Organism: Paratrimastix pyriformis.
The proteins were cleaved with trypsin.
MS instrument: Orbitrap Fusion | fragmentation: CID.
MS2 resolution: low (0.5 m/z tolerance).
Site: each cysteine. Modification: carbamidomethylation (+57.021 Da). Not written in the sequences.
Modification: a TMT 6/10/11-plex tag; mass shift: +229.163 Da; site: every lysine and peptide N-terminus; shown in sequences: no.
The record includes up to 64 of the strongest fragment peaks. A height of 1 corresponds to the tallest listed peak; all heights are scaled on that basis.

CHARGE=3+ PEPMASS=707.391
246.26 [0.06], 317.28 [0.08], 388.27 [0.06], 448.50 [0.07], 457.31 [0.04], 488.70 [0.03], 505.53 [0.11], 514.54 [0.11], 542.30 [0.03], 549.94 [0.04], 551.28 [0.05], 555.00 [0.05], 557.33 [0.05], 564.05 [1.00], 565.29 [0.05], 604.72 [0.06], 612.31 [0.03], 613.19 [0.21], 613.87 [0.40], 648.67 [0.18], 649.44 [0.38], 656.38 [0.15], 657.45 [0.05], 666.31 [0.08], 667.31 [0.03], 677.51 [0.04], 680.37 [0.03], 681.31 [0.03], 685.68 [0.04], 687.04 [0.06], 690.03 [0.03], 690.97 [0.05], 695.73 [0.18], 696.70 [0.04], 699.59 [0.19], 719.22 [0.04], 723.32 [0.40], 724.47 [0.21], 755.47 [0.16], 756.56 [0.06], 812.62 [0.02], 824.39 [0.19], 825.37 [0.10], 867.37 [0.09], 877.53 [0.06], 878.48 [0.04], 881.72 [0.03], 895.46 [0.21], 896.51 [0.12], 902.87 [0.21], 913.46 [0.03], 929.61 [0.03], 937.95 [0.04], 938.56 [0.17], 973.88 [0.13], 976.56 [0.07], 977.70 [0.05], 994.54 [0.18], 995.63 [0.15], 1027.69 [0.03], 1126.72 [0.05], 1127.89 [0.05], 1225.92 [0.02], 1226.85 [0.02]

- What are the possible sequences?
  DLVVVGTNVVATGDYAAAR (0.99)

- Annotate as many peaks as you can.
  - 246.26: y2
- 317.28: y3
- 388.27: y4
- 514.54: b8(2+)
- 551.28: y5
- 557.33: b3
- 564.05: b9(2+)
- 613.87: b10(2+)
- 656.38: b4
- 657.45: b4+i
- 666.31: y6
- 667.31: y6+i
- 699.59: b12(2+)
- 723.32: y7
- 724.47: y7+i
- 755.47: b5
- 756.56: b5+i
- 812.62: b6
- 824.39: y8
- 825.37: y8+i
- 867.37: b15(2+)
- 895.46: y9
- 896.51: y9+i
- 902.87: b16(2+)
- 913.46: b7
- 973.88: b18(2+)
- 994.54: y10
- 1027.69: b8
- 1126.72: b9
- 1127.89: b9+i

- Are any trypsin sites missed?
  The peptide contains none.

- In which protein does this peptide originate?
  WD40 repeat protein (PAPYR_3362, A0ABQ8UMF2), residues 397 to 415.